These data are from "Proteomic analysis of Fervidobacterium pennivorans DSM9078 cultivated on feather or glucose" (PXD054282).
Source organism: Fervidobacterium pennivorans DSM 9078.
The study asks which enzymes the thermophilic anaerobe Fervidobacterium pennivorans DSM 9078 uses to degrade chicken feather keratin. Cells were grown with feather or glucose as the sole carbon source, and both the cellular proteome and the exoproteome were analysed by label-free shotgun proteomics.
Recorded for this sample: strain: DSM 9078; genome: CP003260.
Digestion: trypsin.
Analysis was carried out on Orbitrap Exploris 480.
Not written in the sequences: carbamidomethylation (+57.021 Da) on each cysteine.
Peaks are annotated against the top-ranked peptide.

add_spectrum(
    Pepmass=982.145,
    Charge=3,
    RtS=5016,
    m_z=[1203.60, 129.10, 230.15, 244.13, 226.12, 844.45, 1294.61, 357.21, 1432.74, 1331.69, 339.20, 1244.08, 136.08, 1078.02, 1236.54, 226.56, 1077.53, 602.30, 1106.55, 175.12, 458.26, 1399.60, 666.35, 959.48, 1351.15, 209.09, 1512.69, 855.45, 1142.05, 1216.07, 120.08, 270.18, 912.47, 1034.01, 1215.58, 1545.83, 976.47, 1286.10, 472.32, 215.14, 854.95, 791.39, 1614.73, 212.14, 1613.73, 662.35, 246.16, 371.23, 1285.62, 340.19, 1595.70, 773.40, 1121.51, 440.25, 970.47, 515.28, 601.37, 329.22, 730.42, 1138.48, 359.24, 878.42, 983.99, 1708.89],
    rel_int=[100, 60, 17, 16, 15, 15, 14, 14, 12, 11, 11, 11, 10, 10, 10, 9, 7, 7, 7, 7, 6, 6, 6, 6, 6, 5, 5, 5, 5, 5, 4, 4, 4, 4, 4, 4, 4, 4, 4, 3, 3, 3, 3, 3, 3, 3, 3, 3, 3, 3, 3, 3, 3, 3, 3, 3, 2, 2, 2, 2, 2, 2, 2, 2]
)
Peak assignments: 175.12 -> y1, 246.16 -> y2, 359.24 -> y3, 472.32 -> y4, 601.37 -> y5, 730.42 -> y6, 844.45 -> y7, 959.48 -> y8, 1106.55 -> y9, 1203.60 -> y10, 602.30 -> y10 2+, 1331.69 -> y11, 666.35 -> y11 2+, 1432.74 -> y12, 1545.83 -> y13, 1708.89 -> y14, 854.95 -> y14 2+, 912.47 -> y15 2+, 1034.01 -> y18 2+, 1077.53 -> y19 2+, 1142.05 -> y20 2+, 1215.58 -> y21 2+, 1244.08 -> y22 2+, 1294.61 -> y23 2+, 1351.15 -> y24 2+, 244.13 -> b2, 357.21 -> b3, 458.26 -> b4, 515.28 -> b5, 662.35 -> b6, 791.39 -> b7, 878.42 -> b8, 1121.51 -> b11, 1236.54 -> b12, 1399.60 -> b13, 1512.69 -> b14, 1613.73 -> b15, 1285.62 -> y23-H2O 2+, 1286.10 -> y23-NH3 2+, 226.12 -> b2-H2O, 339.20 -> b3-H2O, 440.25 -> b4-H2O, 1595.70 -> b15-H2O, 329.22 -> a3, 976.47 -> precursor-NH3 3+, 212.14 -> internal TK-H2O, 215.14 -> internal LT, 230.15 -> internal TK, 120.08 -> F immonium, 136.08 -> Y immonium, 855.45 -> y14 2+ iso1, 1614.73 -> b15 iso1
Ranking:
- DKLTGFESGADDYLTKPFDNEELLAR (confidence 99%)
Theoretical neutral mass: 2943.4138 Da | Backbone bonds with an ion: 22 of 25 | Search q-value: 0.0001 | Measured neutral mass: 2943.413 Da